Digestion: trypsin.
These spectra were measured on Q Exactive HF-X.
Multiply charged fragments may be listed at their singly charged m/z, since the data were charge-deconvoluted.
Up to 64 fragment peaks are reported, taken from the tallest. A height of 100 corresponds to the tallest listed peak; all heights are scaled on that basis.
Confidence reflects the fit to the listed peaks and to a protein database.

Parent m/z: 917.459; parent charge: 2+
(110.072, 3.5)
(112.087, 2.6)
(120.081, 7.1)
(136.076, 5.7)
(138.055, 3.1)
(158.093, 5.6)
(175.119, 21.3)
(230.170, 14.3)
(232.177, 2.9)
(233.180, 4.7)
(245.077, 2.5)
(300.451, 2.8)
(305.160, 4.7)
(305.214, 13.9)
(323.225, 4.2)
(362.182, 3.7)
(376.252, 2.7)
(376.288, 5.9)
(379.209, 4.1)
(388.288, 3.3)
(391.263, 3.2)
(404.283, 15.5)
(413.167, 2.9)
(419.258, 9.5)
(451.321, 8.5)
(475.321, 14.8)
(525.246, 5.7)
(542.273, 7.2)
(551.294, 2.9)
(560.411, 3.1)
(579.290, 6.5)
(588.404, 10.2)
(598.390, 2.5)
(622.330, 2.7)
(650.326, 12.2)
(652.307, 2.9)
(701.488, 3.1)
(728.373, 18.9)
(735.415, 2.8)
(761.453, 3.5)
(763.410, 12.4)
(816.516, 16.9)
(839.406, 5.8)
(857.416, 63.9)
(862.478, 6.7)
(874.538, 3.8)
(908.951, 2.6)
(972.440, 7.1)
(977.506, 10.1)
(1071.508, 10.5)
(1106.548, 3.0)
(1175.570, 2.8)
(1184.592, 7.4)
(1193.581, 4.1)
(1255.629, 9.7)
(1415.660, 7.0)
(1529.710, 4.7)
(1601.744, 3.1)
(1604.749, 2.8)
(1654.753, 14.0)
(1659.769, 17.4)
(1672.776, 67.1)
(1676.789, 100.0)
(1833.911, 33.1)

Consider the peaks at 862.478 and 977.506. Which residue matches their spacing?
gap=115.028; residue=aspartate (D); residue mass=115.027

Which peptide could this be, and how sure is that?
- [+304.2071]-NC[+57.0215]AIVDESVYGFR | 0.99

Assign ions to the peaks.
112.087	imm R-NH3
120.081	imm F
136.076	imm Y
158.093	y1-NH3
175.119	y1
245.077	internal-DE
305.160	y2-NH3
305.214	intact tag
362.182	y3-NH3
379.209	y3
391.263	a1
419.258	b1
525.246	y4-NH3
542.273	y4
551.294	a2
579.290	b2
622.330	a3
650.326	b3
728.373	y6
735.415	a4
763.410	b4
839.406	y7-H2O
857.416	y7
862.478	b5
908.951	parent-NH3²⁺
972.440	y8
977.506	b6
1071.508	y9
1106.548	b7
1175.570	b8-H2O
1184.592	y10
1193.581	b8
1255.629	y11
1415.660	y12
1833.911	parent